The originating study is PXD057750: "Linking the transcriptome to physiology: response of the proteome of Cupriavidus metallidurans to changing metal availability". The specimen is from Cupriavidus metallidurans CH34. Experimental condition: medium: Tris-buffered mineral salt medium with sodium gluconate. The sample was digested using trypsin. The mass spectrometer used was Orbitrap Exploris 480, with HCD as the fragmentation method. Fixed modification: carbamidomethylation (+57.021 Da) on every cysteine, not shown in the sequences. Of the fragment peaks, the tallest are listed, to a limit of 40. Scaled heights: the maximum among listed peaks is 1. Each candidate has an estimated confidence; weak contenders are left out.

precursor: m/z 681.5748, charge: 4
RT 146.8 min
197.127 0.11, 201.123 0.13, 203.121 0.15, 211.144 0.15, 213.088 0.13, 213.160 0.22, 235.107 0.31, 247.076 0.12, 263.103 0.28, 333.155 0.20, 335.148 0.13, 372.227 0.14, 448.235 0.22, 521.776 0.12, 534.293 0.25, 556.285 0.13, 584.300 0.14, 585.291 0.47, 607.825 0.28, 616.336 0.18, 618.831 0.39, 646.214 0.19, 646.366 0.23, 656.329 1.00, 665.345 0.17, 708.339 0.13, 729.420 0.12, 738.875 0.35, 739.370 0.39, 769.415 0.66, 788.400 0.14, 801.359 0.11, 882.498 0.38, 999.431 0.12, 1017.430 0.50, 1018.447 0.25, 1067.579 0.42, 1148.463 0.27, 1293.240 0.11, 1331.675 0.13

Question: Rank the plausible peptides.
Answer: KVGSPDCGTDMVFDFGQLIAHICR
Estimated confidence: 0.99
Next best: none

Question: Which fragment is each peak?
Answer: 211.14 = b2-NH3; 213.09 = internal PD; 235.11 = internal FD-CO; 247.08 = internal DM; 263.10 = internal FD; 333.16 = internal FGQ; 335.15 = y2; 372.23 = b4; 448.24 = y3; 534.29 = y9^2+; 584.30 = b6; 585.29 = y4; 607.83 = y10^2+; 646.21 = internal PDCGTD; 656.33 = y5; 665.35 = y11^2+; 738.88 = y12^2+; 739.37 = y12^2+ isotope; 769.42 = y6; 788.40 = y13^2+; 801.36 = b8; 882.50 = y7; 999.43 = b10-H2O; 1017.43 = b10; 1067.58 = y9; 1148.46 = b11

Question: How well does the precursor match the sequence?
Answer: We calculate m/z 681.5739, so the error is +1.3 ppm.

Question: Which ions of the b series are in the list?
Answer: b4, b6, b8, b10 and b11.

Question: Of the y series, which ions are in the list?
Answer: y2, y3, y4, y5, y6, y7, y9, y10, y11, y12 and y13.